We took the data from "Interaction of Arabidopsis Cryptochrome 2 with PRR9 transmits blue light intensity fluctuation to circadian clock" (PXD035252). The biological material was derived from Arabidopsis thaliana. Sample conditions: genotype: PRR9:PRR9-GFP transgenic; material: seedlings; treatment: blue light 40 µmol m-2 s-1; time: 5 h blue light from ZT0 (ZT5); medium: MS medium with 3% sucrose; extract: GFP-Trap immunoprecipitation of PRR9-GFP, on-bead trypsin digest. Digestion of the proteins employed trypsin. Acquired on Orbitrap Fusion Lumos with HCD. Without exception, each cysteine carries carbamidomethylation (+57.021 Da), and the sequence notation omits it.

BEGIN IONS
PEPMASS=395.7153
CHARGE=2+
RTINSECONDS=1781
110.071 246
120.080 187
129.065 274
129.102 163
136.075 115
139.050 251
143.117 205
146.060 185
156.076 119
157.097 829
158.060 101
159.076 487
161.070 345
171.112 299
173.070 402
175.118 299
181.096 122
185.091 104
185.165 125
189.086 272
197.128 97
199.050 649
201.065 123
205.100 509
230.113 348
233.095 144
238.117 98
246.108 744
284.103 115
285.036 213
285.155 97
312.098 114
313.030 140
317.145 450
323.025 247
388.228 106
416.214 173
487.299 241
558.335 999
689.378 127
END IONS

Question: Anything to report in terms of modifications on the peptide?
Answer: None.

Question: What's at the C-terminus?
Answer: Arginine, i.e. R.

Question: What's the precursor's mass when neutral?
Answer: Take the m/z, subtract 1.00728, multiply what remains by 2, and you get 789.416 Da.

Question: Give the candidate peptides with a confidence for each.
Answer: TMAVNVR - secure

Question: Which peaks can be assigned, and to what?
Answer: 175.118 -> y1, 205.100 -> a2, 233.095 -> b2, 285.155 -> int. AVN, 388.228 -> y3, 487.299 -> y4, 558.335 -> y5, 689.378 -> y6

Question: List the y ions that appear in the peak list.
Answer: y1, y3, y4, y5 and y6.

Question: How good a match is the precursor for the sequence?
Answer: Theoretical m/z 395.7156; mass error -0.8 ppm.

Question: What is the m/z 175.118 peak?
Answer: Peak at m/z 175.118, assigned y1: the last residue (R), charge 1+.